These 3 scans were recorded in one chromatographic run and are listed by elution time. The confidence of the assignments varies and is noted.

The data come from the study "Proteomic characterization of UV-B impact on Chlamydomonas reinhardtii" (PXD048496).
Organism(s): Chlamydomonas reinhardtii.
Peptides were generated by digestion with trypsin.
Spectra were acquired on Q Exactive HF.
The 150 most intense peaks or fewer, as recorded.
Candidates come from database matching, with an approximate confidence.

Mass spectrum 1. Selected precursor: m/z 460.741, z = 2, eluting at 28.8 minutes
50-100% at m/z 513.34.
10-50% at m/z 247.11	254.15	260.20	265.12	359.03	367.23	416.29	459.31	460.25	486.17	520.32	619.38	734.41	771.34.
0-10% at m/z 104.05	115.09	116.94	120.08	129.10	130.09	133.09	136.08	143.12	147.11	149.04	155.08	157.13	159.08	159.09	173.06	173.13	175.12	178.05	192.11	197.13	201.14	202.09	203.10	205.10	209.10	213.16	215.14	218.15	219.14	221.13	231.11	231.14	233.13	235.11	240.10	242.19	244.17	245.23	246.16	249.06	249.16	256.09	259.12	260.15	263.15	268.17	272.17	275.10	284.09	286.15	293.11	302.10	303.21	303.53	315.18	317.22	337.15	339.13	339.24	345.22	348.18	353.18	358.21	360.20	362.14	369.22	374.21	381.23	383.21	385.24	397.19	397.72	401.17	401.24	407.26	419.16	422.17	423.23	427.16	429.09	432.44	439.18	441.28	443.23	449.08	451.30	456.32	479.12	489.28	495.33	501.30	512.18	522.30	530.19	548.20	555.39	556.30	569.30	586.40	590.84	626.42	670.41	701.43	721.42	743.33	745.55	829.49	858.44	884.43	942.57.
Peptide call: [+27.9949]-TGDVM[+15.9949]ILK (0.85)
Ions assigned:
M immonium: 104.05
y1-H2O: 129.10
y1-NH3: 130.09
y1: 147.11
a2: 159.08
y2-H2O: 242.19
y2: 260.20
b3-H2O: 284.09
b3: 302.10
b4: 401.17
y4-CH4SO: 456.32
y4: 520.32
b5-H2O: 530.19
b5: 548.20
y5-CH4SO: 555.39
y5: 619.38
y6: 734.41

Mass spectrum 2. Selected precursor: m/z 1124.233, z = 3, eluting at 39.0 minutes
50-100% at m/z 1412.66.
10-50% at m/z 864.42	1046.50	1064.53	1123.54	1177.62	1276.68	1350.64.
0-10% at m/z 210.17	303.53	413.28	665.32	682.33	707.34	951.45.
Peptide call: VVEHEAAQSLIVPTGPVTEPGAAGAEEAQSPEAK with an M+1 precursor (0.60)
Ions assigned:
SLIV internal: 413.28
b6: 665.32
b8: 864.42
b9: 951.45
b10-H2O: 1046.50
b10: 1064.53
b11: 1177.62
b12: 1276.68
y15: 1412.66

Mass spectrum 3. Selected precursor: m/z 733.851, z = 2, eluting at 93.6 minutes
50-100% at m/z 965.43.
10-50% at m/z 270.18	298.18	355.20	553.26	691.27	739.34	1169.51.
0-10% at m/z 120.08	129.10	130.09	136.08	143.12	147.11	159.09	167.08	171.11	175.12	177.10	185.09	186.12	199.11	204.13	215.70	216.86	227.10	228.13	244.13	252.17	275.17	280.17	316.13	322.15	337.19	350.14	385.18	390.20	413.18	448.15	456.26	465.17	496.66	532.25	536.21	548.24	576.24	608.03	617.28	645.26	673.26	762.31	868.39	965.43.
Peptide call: [+27.9949]-VGLGFPEWYDAGK (0.85)
Ions assigned:
F immonium: 120.08
y1-H2O: 129.10
y1-NH3: 130.09
Y immonium: 136.08
GL-CO internal: 143.12
y1: 147.11
W immonium: 159.09
b2-H2O: 167.08
GL internal: 171.11
b2: 185.09
y2-H2O: 186.12
PE-CO internal: 199.11
y2: 204.13
PE internal: 227.10
GLG internal: 228.13
a3: 270.18
y3: 275.17
b3-H2O: 280.17
b3: 298.18
EW internal: 316.13
b4-H2O: 337.19
b4: 355.20
y4: 390.20
PEW internal: 413.18
WYD internal: 465.17
WYDA internal: 536.21
y9-NH3²⁺: 548.24
y5: 553.26
PEWYD internal: 691.27
y6: 739.34
PEWYDA internal: 762.31
y7: 868.39
y8: 965.43
y10: 1169.51